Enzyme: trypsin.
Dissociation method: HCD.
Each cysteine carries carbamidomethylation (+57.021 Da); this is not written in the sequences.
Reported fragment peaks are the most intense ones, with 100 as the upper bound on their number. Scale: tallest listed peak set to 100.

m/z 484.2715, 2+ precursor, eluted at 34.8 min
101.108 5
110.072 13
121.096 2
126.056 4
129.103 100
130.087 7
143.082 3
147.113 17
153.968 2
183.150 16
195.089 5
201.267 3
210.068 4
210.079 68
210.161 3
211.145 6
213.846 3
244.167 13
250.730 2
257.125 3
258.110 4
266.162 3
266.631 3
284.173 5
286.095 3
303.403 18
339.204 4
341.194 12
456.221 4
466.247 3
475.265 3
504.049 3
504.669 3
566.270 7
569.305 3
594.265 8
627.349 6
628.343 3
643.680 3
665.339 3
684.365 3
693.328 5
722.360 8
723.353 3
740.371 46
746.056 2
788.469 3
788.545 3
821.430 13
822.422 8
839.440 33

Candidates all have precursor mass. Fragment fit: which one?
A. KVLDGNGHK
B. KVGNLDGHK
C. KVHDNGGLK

B

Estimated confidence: firm, 99%
Peak assignments:
147.113  y1
284.173  y2
341.194  y3
456.221  y4
569.305  y5
740.371  y7
839.440  y8
627.349  b6
684.365  b7
821.430  b8
129.103  y1-H2O
130.087  y1-NH3
266.162  y2-H2O
665.339  y6-H2O
722.360  y7-H2O
210.161  b2-H2O
211.145  b2-NH3
101.108  a1
475.265  prec-H2O++
110.072  immonium H